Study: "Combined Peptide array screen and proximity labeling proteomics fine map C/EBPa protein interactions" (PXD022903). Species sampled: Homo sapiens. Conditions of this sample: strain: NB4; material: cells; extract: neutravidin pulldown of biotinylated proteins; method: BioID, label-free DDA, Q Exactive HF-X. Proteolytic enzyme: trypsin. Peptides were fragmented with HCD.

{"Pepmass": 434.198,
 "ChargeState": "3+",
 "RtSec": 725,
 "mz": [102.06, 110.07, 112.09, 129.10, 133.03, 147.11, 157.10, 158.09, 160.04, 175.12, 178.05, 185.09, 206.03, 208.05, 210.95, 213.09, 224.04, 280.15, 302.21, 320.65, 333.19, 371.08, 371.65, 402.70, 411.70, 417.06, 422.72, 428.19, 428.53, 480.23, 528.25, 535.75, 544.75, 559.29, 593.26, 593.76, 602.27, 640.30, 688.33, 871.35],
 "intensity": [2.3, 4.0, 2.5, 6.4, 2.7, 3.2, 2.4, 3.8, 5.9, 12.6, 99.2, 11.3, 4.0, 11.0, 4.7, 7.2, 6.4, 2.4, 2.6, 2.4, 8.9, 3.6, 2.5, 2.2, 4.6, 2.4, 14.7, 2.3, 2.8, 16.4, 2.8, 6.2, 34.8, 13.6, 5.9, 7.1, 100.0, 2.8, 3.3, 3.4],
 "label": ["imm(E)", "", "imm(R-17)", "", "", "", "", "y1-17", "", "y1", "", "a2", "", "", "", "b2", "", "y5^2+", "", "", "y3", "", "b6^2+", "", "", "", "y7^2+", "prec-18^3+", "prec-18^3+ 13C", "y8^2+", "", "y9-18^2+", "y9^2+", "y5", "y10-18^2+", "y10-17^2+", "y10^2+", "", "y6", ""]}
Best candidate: PDEDREPESAR, probability 0.99
Chemical formula: C51H81N17O23
Matched intensity: 60%
Backbone bonds with an ion: 8 of 10
From protein: AT-rich interactive domain-containing protein 3A (ARID3A, Q99856)
Taxon: Homo sapiens